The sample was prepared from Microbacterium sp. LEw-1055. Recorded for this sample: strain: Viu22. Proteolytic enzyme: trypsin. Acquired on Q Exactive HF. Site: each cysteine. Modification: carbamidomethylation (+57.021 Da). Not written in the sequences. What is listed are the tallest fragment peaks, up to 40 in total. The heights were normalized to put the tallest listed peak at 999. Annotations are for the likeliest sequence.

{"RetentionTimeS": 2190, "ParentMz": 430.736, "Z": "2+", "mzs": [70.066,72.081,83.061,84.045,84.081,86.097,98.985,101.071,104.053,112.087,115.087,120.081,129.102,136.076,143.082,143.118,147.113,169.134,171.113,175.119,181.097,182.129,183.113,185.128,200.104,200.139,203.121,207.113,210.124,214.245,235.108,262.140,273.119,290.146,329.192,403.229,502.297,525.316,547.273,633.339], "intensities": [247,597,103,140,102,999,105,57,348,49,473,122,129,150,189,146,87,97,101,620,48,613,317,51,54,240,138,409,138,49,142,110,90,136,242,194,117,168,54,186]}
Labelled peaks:
* 72.081 = imm(V)
* 84.045 = imm(Q-NH3)
* 86.097 = imm(L/I)
* 101.071 = a1
* 104.053 = imm(M)
* 112.087 = imm(R-NH3)
* 175.119 = y1
* 200.139 = a2
* 210.124 = b2-H2O
* 273.119 = y2-NH3
* 290.146 = y2
* 403.229 = y3
* 502.297 = y4
* 633.339 = y5
What it could be:
* QVMVIDR - probable
* SFTPVPGR - outside chance
Modifications: none; Calculated mass: 859.4586 Da; Explained intensity: 47%; Residues whose order the peaks leave open: Q1-V2